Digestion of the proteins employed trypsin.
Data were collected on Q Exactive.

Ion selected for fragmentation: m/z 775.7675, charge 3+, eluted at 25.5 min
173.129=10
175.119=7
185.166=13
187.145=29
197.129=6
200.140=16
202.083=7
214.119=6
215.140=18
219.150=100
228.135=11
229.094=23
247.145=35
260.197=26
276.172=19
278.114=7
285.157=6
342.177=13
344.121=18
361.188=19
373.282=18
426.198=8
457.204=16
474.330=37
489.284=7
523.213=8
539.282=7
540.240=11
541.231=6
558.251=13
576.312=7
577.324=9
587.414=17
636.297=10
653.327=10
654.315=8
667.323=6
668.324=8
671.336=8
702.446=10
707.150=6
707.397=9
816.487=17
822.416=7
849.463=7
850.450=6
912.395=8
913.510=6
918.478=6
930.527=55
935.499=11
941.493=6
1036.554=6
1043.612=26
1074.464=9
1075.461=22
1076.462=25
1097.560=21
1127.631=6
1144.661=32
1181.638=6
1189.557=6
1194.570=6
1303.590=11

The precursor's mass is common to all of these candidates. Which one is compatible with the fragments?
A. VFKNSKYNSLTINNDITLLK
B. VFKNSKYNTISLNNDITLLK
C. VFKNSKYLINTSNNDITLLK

Final answer: A, VFKNSKYNSLTINNDITLLK. Ion types: b and y; matched: 14 for A, 12 for B and 11 for C.

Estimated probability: 0.99
Ions assigned: 260.197 -> y2, 373.282 -> y3, 187.145 -> y3(2+), 474.330 -> y4, 587.414 -> y5, 702.446 -> y6, 816.487 -> y7, 930.527 -> y8, 1043.612 -> y9, 1144.661 -> y10, 247.145 -> b2, 489.284 -> b4, 576.312 -> b5, 1181.638 -> b10, 913.510 -> y8-17, 1127.631 -> y10-17, 849.463 -> b7-18, 850.450 -> b7-17, 219.150 -> a2, 197.129 -> int LT-18, 200.140 -> int IN-28, 202.083 -> int NS, 215.140 -> int LT, 228.135 -> int IN, 229.094 -> int NN, 276.172 -> int FK, 278.114 -> int YN, 342.177 -> int INN, 344.121 -> int NND, 457.204 -> int INND